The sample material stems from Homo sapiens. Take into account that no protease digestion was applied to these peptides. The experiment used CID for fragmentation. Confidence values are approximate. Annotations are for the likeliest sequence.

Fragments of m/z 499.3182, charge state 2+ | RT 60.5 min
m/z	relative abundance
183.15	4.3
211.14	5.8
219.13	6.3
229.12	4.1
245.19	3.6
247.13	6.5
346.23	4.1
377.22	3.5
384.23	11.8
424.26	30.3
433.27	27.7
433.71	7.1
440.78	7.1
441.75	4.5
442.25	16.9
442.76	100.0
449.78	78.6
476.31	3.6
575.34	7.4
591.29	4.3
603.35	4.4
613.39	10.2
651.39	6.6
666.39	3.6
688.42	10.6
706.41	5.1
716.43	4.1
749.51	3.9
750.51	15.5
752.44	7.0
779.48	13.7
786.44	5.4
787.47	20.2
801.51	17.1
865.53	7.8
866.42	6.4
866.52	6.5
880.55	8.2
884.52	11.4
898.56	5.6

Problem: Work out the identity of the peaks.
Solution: 247.13 [y2 +EV], 575.34 [y5 +KSL], 688.42 [y6 +L], 801.51 [y7 +L], 898.56 [y8 +P], 449.78 [y8^2], 880.55 [b8], 440.78 [b8^2], 229.12 [y2-H2O]

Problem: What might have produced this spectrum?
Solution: VPLLKSLEV
Chance of being right: 0.99
Further peaks fit a co-eluting peptide: IPALRDISI, 2+, precursor 499.31. Ions: 211.14 [b2], 219.13 [y2], 603.35 [y5], 666.39 [b6], 716.43 [y6], 779.48 [b7], 787.47 [y7], 884.52 [y8]